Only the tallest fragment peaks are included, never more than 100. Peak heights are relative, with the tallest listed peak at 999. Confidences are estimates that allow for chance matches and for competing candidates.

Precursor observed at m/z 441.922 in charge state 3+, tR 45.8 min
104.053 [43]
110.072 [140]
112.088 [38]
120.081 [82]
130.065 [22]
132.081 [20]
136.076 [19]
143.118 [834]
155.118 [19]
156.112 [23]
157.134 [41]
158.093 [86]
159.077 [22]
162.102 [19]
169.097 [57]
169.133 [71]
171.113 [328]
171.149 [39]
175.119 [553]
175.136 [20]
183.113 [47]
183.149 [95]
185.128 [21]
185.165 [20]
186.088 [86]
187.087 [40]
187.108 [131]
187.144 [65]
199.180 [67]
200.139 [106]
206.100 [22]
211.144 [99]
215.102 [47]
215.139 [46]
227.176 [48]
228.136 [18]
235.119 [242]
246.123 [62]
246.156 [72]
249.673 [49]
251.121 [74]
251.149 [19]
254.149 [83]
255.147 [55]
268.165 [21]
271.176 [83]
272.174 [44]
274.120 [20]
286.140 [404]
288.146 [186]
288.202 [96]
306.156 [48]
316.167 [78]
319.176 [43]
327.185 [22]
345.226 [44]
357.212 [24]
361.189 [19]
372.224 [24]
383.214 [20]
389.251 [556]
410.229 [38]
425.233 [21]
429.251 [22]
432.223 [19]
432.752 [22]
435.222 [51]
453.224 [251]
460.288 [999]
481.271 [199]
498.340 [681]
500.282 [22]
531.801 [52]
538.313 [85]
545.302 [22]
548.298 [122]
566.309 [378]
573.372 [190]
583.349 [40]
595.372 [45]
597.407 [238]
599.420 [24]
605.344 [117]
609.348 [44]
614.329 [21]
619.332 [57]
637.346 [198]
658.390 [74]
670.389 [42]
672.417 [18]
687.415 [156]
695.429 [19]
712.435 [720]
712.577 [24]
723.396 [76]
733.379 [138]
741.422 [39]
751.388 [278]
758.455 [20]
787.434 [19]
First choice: HPAFLANIATLR - 99%
PTMs: none
Chemical formula: C61H98N18O15
Intensity explained: 51%
Cleavages seen: 10 of 11
From protein: Flavoprotein domain-containing protein (FRAAL5517, Q0REG0)
Residues: 130-141
Peak identities:
110.072	immonium H
112.088	immonium R-NH3
120.081	immonium F
157.134	internal LA-CO
158.093	y(1)-NH3
169.097	internal PA
175.119	y(1)
185.128	internal LA
186.088	internal AN
187.144	internal TL-CO
200.139	internal NI-CO
215.139	internal TL
228.136	internal NI
235.119	b(2)
271.176	y(2)-NH3
288.146	b(3)-H2O
288.202	y(2)
306.156	b(3)
316.167	internal PAF
319.176	b(6)²⁺
372.224	y(3)-NH3
389.251	y(3)
425.233	a(4)
429.251	internal PAFL
453.224	b(4)
460.288	y(4)
538.313	a(5)
548.298	b(5)-H2O
566.309	b(5)
573.372	y(5)
609.348	a(6)
614.329	internal PAFLAN
619.332	b(6)-H2O
637.346	b(6)
670.389	y(6)-NH3
687.415	y(6)
723.396	a(7)
733.379	b(7)-H2O
741.422	y(7)-NH3
751.388	b(7)
758.455	y(7)

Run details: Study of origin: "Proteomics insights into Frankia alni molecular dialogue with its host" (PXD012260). Organism of origin: Frankia alni ACN14a. The enzyme used for digestion was trypsin. Acquisition instrument: Q Exactive.